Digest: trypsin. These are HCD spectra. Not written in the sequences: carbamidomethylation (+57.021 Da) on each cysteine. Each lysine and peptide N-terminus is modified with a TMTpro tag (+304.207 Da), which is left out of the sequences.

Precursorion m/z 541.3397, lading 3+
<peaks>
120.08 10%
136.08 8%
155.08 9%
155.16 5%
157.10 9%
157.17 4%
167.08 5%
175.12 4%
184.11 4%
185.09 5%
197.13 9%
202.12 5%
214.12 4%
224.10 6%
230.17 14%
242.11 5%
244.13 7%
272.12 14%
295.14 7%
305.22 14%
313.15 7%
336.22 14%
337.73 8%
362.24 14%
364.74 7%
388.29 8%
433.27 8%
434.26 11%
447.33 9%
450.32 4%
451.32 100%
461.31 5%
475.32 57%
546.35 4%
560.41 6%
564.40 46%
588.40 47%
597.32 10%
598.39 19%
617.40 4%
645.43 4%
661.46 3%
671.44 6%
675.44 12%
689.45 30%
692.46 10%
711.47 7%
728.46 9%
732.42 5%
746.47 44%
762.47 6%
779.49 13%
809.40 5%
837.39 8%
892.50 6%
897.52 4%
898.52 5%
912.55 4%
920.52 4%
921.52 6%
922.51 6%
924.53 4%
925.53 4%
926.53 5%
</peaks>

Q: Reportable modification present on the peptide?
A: No, none.

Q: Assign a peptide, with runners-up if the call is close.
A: GLLTGPSQLK
ID confidence: 0.90

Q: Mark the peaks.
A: 451.32 (y1) | 475.32 (b2) | 588.40 (b3) | 564.40 (y2) | 746.47 (b5) | 689.45 (b4) | 362.24 (b1) | 305.22 (tag ion) | 779.49 (y4) | 675.44 (y3-NH3) | 692.46 (y3) | 728.46 (b5-H2O) | 157.10 (PS-CO internal) | 447.33 (a2) | 155.08 (GP internal) | 295.14 (PSQ-H2O internal) | 313.15 (PSQ internal) | 560.41 (a3) | 671.44 (b4-H2O) | 762.47 (y4-NH3) | 224.10 (GPS-H2O internal) | 167.08 (PS-H2O internal) | 242.11 (GPS internal) | 185.09 (PS internal) | 912.55 (b7-H2O) | 661.46 (a4)